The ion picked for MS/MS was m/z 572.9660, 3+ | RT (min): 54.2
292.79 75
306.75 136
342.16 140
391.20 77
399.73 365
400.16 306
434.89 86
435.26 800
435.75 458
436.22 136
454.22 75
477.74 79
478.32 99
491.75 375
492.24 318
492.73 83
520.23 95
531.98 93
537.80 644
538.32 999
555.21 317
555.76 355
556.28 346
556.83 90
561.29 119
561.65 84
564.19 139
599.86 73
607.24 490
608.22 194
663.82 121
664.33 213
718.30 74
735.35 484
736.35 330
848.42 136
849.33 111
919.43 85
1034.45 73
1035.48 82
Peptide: [TMTpro]-HGLADALQSESER, 99%
PTMs: a TMTpro tag on the N-terminus | Chemical formula: C65[13C]7H118N20[15N]2O26 | Theoretical neutral mass: 1715.8763 Da | Precursor error: -0.1 ppm | Explained intensity: 44% | Cleavages seen: 8 of 12 | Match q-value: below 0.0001 | Protein match: Transcriptional regulator, TetR family (KY5_4297, A0A291QCZ1) | Organism: Streptomyces formicae | Stretches of unproven order: H1-L3, S11-R13
Fragment annotation:
b6 2+: 435.26
y5: 607.24
y6: 735.35
b7 2+: 491.75
b5 2+: 399.73
b8 2+: 555.76
b10 2+: 664.33
y5 M+1: 608.22
b4 2+: 342.16
y7: 848.42
b3 2+: 306.75
y4: 520.23
y8: 919.43
y3: 391.20
y6-NH3: 718.30
y9: 1034.45

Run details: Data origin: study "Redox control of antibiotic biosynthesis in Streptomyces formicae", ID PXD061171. The sample derives from Streptomyces formicae. The protease here was trypsin. Acquired on Orbitrap Eclipse with CID. Fragment tolerance: 0.5 m/z.